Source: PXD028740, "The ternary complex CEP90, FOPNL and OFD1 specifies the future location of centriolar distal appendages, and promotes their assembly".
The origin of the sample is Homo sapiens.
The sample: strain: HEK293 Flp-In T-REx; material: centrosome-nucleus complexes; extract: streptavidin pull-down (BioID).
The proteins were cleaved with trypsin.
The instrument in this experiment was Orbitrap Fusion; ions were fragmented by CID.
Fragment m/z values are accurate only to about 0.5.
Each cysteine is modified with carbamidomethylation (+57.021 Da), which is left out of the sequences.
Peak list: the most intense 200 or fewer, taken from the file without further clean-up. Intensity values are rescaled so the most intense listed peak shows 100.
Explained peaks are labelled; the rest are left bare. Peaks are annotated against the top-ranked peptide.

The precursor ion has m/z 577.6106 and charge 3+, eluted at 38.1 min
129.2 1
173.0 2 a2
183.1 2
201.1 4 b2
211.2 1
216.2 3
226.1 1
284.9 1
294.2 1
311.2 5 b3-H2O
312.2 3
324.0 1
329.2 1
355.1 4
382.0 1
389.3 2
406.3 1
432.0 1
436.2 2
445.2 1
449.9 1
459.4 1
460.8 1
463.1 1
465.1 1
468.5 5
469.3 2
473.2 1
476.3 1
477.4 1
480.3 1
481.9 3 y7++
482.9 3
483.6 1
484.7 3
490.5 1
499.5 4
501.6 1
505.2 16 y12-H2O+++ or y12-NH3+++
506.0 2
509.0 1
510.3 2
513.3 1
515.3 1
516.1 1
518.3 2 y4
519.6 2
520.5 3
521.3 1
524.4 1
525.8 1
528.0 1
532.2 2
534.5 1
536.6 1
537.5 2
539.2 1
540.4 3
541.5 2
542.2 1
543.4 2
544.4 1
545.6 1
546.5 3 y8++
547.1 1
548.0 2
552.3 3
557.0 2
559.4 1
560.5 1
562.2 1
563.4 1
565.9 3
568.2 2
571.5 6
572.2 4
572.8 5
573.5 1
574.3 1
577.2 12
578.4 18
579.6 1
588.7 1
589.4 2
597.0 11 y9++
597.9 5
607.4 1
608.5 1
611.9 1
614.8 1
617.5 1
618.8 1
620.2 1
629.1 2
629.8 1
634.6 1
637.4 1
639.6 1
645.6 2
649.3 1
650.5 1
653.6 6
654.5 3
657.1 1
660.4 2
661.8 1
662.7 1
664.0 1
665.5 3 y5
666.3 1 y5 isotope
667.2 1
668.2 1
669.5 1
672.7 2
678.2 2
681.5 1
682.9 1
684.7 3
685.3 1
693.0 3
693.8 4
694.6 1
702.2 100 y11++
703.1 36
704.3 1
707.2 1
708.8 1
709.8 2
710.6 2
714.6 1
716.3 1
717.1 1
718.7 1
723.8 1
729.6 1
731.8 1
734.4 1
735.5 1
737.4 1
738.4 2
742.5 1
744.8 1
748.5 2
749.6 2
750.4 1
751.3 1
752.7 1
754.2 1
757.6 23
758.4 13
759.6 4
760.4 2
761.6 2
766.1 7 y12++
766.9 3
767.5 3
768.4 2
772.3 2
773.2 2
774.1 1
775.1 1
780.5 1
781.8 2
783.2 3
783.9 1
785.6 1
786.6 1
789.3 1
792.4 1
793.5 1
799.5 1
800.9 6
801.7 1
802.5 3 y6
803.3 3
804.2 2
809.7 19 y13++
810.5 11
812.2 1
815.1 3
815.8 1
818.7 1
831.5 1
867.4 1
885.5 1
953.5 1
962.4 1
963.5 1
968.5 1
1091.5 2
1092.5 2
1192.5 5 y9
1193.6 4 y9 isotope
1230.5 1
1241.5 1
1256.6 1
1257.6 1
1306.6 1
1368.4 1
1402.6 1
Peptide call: ISQPITECHFENQK (99%)
Modified residues: only the fixed ones
Mass error: +0.3 ppm
Explained intensity: 32%
Backbone bonds with an ion: 9 of 13
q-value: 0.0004
Protein: Isoform 3 of Ligand-dependent corepressor (LCOR, Q96JN0-3)
Taxon: Homo sapiens
Cleavage: one end was not made by the enzyme
Order taken from the database: P4-I5, E11-K14